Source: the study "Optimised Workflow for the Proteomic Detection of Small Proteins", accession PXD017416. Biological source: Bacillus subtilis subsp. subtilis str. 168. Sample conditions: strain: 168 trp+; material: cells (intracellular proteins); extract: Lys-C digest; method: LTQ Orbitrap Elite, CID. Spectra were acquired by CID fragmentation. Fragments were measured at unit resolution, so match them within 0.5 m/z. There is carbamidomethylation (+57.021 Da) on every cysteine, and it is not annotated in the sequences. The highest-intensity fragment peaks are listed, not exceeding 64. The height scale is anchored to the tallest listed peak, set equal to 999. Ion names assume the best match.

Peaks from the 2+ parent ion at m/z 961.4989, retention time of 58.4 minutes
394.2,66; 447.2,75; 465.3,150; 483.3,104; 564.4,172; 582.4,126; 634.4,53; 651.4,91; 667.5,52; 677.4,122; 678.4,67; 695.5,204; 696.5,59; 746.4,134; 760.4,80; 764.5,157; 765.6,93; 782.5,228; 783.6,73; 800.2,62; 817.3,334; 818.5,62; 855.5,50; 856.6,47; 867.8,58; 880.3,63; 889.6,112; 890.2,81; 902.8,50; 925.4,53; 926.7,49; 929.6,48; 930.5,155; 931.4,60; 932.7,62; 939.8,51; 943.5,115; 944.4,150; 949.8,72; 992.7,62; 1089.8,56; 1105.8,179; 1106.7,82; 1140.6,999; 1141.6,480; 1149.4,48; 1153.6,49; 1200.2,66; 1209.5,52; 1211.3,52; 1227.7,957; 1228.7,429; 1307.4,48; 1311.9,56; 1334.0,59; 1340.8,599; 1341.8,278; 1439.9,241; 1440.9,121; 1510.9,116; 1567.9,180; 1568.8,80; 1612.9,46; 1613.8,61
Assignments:
  760.4 y6
  817.3 y7
  930.5 y8
  1140.6 y10
  1227.7 y11
  1340.8 y12
  1439.9 y13
  1510.9 y14
  1567.9 y15
  889.6 y17 2+
  483.3 b6
  582.4 b7
  695.5 b8
  782.5 b9
  992.7 b11
  1105.8 b12
  1612.9 b17
  394.2 b5-H2O
  465.3 b6-H2O
  564.4 b7-H2O
  677.4 b8-H2O
  764.5 b9-H2O
  667.5 a8
  678.4 b8-H2O 13C
  696.5 b8 13C
  765.6 b9-H2O 13C
  783.6 b9 13C
  818.5 y7 13C
  931.4 y8 13C
  1106.7 b12 13C
  1141.6 y10 13C
  1228.7 y11 13C
  1341.8 y12 13C
  1440.9 y13 13C
  1568.8 y15 13C
Candidate peptides: {"SGPIGAVLSPLLGGYDDYK": "very high, 99%"}
Modifications: none; Chemical formula: C88H136N20O28; Mass error: -0.0 ppm; Explained intensity: 79%; Bonds covered: 11 of 18; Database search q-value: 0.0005; Taxon: Bacillus subtilis